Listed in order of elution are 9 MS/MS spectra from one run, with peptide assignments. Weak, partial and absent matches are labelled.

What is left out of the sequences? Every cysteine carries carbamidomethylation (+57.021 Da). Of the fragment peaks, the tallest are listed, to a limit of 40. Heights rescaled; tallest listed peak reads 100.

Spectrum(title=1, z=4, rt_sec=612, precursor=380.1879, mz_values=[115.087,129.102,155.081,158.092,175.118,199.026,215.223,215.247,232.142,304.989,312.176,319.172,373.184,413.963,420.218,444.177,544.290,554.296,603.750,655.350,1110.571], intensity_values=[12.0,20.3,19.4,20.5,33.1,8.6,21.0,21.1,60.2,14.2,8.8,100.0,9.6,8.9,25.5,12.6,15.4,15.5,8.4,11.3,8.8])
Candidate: TDRPGKPGSSDTSGR
Est. probability: 90%
Mass error: -0.3 ppm
Cleavages seen: 6 of 14
From protein: ATP synthase subunit beta (atpD, P9WPU5)
Taxon: Mycobacterium tuberculosis
Matched peaks:
ion	m/z
y1	175.118
y2	232.142
y3	319.172
y4	420.218
b3	373.184
b6	655.350
y1-NH3	158.092
int. PG	155.081

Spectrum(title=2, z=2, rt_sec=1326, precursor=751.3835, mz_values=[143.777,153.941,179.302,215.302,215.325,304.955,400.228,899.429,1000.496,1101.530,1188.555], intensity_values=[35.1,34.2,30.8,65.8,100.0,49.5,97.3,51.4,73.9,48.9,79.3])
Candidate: VTLSTTGNAQEPAGR
Est. probability: 90%
Mass error: -0.5 ppm
Cleavages seen: 4 of 14
From protein: Probable serine protease HtrA1 (htrA1, O06291)
Taxon: Mycobacterium tuberculosis
Matched peaks:
ion	m/z
y4	400.228
y9	899.429
y11	1101.530
y12	1188.555

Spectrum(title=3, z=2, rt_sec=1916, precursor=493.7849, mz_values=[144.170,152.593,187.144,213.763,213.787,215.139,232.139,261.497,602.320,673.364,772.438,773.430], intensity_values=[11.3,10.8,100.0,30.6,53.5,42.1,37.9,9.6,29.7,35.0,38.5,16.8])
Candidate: TLVAGVVDGR
Est. probability: 90%
Mass error: -0.4 ppm
Cleavages seen: 4 of 9
From protein: 5-methyltetrahydropteroyltriglutamate--homocysteine methyltransferase (metE, P9WK07)
Taxon: Mycobacterium tuberculosis
Matched peaks:
ion	m/z
y2	232.139
y6	602.320
y7	673.364
y8	772.438
b2	215.139
a2	187.144

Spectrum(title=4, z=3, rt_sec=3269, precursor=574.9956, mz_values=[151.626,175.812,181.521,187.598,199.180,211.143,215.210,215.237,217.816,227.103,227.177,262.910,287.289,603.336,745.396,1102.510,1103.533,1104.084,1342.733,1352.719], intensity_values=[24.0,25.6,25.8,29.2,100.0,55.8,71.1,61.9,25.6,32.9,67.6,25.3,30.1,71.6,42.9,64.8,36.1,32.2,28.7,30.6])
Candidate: LLAPLLPEMAAPPHPR
Est. probability: 60%
Alternatives: something unlisted (40%)
Matched peaks:
ion	m/z
y5	603.336
y7	745.396
b2	227.177
a2	199.180

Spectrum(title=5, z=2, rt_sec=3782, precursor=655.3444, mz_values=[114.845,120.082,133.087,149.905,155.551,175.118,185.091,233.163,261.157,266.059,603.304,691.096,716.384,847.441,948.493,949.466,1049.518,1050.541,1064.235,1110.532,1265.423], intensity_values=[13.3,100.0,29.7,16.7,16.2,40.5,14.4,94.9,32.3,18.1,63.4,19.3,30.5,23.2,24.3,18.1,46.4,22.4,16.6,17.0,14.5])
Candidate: LFTTMLGELER
Est. probability: 99%
Mass error: -0.4 ppm
Cleavages seen: 6 of 10
From protein: Steroid 3-ketoacyl-CoA thiolase FadA6 (fadA6, I6XHJ3)
Taxon: Mycobacterium tuberculosis
Matched peaks:
ion	m/z
y1	175.118
y5	603.304
y6	716.384
y7	847.441
y8	948.493
y9	1049.518
b2	261.157
a2	233.163
Imm-F	120.082

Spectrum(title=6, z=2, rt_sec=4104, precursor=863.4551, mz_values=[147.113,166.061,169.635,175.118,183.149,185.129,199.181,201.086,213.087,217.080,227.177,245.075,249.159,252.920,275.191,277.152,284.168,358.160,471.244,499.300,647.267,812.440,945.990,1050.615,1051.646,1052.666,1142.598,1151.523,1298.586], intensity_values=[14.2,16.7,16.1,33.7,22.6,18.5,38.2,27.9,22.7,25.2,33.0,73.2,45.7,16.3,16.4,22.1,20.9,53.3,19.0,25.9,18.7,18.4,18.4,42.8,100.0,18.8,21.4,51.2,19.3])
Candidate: DELLLSPDEFAIVHK
Est. probability: 90%
Mass error: -1.7 ppm
Cleavages seen: 6 of 14
From protein: Transcription termination factor Rho (rho, P9WHF3)
Taxon: Mycobacterium tuberculosis
Matched peaks:
ion	m/z
y1	147.113
y2	284.168
y10	1142.598
b2	245.075
b3	358.160
b4	471.244
a2	217.080

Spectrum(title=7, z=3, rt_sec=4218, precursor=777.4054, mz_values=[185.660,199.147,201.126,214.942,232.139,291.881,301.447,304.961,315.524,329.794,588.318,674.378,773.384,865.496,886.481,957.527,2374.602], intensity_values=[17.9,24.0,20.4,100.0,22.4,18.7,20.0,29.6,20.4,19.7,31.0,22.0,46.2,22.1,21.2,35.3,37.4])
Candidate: GKQTNTTLNSLSQALNALNEGR
Est. probability: 60%
Alternatives: something unlisted (40%)
Matched peaks:
ion	m/z
y2	232.139
y5	588.318
y7	773.384
y8	886.481
y9	957.527

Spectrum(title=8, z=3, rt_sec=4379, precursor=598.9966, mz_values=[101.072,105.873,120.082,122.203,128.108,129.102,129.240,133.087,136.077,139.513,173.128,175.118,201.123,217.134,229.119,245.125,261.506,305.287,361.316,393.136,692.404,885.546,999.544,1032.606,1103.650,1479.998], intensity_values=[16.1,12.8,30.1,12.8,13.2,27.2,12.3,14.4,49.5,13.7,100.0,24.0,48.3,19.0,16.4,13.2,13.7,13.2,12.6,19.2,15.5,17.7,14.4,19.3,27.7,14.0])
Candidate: TVYDNVAFALEVIGKR
Est. probability: 90%
Mass error: +0.2 ppm
Cleavages seen: 5 of 15
From protein: Cell division ATP-binding protein FtsE (ftsE, O05779)
Taxon: Mycobacterium tuberculosis
Matched peaks:
ion	m/z
y1	175.118
y8	885.546
y9	1032.606
y10	1103.650
b2	201.123
a2	173.128
int. EV	229.119
int. YDN	393.136
Imm-F	120.082
Imm-Y	136.077

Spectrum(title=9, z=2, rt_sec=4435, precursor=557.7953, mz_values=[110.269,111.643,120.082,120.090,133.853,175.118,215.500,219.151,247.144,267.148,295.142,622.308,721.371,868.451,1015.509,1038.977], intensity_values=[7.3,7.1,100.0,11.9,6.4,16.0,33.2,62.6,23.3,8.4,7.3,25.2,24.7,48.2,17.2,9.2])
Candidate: VFFVNWFR
Est. probability: 99%
Mass error: +0.1 ppm
Cleavages seen: 5 of 7
From protein: Phosphoenolpyruvate carboxykinase [GTP] (pckG, P9WIH3)
Taxon: Mycobacterium tuberculosis
Matched peaks:
ion	m/z
y1	175.118
y4	622.308
y5	721.371
y6	868.451
y7	1015.509
b2	247.144
a2	219.151
int. FF-CO	267.148
int. FF	295.142
Imm-F	120.082

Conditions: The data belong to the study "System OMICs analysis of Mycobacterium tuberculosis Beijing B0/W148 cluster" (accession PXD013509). Taxonomy: Mycobacterium tuberculosis. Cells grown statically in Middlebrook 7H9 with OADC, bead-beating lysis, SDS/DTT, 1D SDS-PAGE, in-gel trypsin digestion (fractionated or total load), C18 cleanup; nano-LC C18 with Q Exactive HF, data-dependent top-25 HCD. Digestion of the proteins employed trypsin.